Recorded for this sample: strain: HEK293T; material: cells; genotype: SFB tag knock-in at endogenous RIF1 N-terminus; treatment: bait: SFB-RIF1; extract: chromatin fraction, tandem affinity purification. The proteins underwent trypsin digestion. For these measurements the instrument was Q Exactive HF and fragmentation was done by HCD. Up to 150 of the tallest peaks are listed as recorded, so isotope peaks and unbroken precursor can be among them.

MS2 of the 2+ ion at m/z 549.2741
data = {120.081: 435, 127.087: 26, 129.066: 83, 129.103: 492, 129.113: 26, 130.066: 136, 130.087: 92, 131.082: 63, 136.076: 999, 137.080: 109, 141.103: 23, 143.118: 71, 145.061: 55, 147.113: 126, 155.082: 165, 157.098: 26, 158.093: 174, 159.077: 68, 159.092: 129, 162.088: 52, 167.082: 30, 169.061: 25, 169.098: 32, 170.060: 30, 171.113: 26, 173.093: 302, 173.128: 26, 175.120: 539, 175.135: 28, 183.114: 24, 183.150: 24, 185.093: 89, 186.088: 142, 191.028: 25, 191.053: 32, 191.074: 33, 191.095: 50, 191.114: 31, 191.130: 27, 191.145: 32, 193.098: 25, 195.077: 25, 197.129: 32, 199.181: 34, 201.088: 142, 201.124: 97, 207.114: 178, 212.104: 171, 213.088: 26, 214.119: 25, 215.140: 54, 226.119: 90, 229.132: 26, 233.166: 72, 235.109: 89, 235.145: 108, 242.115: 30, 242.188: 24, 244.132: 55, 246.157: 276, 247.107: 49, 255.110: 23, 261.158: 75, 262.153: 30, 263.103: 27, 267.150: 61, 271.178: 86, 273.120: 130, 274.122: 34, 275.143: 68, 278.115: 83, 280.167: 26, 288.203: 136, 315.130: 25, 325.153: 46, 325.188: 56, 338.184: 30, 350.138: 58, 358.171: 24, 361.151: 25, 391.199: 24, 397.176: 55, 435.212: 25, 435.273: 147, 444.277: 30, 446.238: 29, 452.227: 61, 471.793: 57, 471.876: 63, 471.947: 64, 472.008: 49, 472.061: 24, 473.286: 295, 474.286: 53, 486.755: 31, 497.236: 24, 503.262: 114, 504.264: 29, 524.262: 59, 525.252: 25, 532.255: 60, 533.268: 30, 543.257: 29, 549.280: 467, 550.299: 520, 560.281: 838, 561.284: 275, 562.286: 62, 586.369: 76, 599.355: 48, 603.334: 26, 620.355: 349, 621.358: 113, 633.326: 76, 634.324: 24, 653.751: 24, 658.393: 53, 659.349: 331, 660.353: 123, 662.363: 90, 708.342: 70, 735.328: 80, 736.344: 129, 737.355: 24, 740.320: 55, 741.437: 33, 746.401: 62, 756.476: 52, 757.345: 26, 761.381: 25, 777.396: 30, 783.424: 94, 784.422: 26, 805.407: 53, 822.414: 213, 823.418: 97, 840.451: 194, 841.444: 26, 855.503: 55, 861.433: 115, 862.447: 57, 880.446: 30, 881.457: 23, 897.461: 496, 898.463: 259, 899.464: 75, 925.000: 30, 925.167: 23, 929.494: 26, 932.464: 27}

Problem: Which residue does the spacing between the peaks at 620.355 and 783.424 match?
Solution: The spacing comes out at 163.069. That corresponds to tyrosine (Y), residue mass 163.063.

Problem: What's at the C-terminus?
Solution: The residue is arginine (R).

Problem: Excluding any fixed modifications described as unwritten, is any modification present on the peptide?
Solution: No reportable modification.

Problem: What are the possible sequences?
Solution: AEGGYFGQIR [99%]

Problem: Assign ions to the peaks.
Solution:
y1 175.120
y2 288.203
y4 473.286
y5 620.355
y6 783.424
y8 897.461
b2 201.088
b4 315.130
y1-NH3 158.093
y2-NH3 271.178
y5-NH3 603.334
a2 173.093
int GGY 278.115
int FGQI 446.238
imm. F 120.081
imm. R 129.113
imm. Y 136.076
imm. Y iso1 137.080
y4 iso1 474.286
y5 iso1 621.358
y6 iso1 784.422
y8 iso1 898.463
y8 iso2 899.464

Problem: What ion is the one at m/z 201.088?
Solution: m/z: 201.088 | Ion: b2 | Description: the first 2 residues (AE), charge 1+

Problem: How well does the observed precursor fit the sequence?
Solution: Theoretical m/z 549.2724; mass error +3.2 ppm.